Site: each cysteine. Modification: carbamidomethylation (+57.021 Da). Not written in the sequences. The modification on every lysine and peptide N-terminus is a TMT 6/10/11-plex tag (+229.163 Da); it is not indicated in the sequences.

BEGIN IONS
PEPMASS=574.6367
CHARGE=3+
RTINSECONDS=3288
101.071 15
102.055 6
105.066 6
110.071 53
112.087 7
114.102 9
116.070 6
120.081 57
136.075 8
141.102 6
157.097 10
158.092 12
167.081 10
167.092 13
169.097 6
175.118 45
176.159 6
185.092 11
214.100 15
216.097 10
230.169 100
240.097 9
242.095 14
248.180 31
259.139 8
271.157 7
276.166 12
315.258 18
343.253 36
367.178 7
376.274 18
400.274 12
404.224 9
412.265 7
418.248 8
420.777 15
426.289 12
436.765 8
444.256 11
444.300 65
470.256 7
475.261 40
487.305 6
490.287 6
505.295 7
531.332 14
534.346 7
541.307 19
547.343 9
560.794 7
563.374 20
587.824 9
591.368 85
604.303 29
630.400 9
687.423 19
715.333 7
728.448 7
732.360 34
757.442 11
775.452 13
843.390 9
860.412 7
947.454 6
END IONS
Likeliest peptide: ITFPSSQQEAQTR (99%)
Elemental formula: C71[13C]4H121N20[15N]O25
Intensity explained: 64%
Bonds covered: 11 of 12
From protein: Chromosome transmission fidelity protein 18 homolog (Chtf18, Q8BIW9)
Residues: 711-723
Protein's organism: Mus musculus
Stretches of unproven order: P4-S5
Ions assigned: 175.118 is y1; 276.166 is y2; 404.224 is y3; 475.261 is y4; 604.303 is y5; 732.360 is y6; 860.412 is y7; 947.454 is y8; 343.253 is b1; 444.300 is b2; 591.368 is b3; 775.452 is b5; 158.092 is y1-NH3; 259.139 is y2-NH3; 715.333 is y6-NH3; 843.390 is y7-NH3; 426.289 is b2-H2O; 757.442 is b5-H2O; 315.258 is a1; 563.374 is a3; 157.097 is internal PS-CO; 167.081 is internal PS-H2O; 185.092 is internal PS; 216.097 is internal SQ; 101.071 is imm(Q); 102.055 is imm(E); 112.087 is imm(R-NH3); 120.081 is imm(F); 230.169 is intact tag

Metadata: Organism: Mus musculus. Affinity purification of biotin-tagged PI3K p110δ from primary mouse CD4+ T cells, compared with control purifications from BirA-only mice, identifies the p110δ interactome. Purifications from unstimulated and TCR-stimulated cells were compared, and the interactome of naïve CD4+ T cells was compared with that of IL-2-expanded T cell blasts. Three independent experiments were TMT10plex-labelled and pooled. Sample details: material: CD4+ T cell blasts; extract: streptavidin affinity purification; mixed: p110δ-AviTag vs control pull-down, unstimulated vs TCR-stimulated. The protein sample was treated with trypsin for digestion. Peptides were fragmented with HCD and the spectra were recorded on Q Exactive Plus.